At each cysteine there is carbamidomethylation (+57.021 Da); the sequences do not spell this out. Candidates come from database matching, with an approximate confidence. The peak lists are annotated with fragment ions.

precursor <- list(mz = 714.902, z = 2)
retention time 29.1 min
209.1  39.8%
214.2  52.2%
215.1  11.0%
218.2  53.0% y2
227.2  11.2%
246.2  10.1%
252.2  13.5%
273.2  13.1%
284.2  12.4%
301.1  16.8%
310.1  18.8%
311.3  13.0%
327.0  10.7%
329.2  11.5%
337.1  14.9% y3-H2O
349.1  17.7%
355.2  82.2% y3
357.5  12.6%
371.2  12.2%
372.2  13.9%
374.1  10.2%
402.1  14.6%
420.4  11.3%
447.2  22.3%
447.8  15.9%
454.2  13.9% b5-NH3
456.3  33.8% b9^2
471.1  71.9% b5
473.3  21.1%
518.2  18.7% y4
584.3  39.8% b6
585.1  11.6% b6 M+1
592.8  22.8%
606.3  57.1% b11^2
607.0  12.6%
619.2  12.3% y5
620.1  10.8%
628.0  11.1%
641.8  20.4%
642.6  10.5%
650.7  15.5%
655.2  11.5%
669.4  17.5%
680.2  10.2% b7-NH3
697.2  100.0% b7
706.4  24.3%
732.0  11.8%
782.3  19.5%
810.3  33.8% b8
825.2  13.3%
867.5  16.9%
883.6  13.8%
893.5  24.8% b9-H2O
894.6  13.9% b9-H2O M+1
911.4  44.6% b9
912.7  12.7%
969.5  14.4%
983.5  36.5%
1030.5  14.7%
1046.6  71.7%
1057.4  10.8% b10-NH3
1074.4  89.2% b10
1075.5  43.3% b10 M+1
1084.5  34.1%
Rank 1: RAGADLIITYHAK
ID confidence: very strong, 99%
Also possible: nothing close
Mods: none
Monoisotopic mass: 1427.7885 Da
Explained intensity: 49%
Bonds covered: 7 of 12
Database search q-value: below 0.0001
Organism: Bacillus subtilis

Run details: The biological material was derived from Bacillus subtilis subsp. subtilis NCIB 3610 = ATCC 6051 = DSM 10. Sample details: strain: NCIB 3610; material: pellicle biofilm cells; time: 32 h. Protease for the digest: trypsin. Which fragmentation method? HCD. Fragment masses are of low resolution, good to about 0.5 m/z.